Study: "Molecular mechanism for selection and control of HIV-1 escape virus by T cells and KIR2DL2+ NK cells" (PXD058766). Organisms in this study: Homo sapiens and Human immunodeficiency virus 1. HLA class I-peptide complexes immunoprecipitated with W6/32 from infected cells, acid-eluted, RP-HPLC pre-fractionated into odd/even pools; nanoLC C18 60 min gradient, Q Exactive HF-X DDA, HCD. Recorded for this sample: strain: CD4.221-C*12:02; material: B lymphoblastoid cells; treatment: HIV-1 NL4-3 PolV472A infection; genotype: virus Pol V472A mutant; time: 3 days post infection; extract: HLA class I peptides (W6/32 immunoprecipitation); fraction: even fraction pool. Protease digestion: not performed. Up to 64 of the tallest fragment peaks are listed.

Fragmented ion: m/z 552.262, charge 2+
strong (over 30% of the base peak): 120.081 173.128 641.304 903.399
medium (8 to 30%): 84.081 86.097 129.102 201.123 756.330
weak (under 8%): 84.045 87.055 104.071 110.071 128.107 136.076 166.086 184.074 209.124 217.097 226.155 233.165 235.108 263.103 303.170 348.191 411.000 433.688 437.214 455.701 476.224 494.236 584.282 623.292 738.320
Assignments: 166.086 [y1 +F]; 437.214 [y3 +RD]; 584.282 [y4 +F]; 641.304 [y5 +G]; 756.330 [y6 +D]; 903.399 [y7 +F]; 201.123 [b2 +SI]; 348.191 [b3 +F]; 263.103 [y2-18]; 623.292 [y5-18]; 738.320 [y6-18]; 173.128 [a2]; 476.224 [int DGFR]; 86.097 [imm. L/I]; 120.081 [imm. F]
Call: SIFDGFRDF (high)
PTMs: none | Molecular formula: C52H70N12O15 | Theoretical neutral mass: 1102.5084 Da | Explained intensity: 82% | Bond coverage: 6 of 8 | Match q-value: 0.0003 | Organism: Homo sapiens | Order not fixed by the main ion series: S1-I2, R7-D8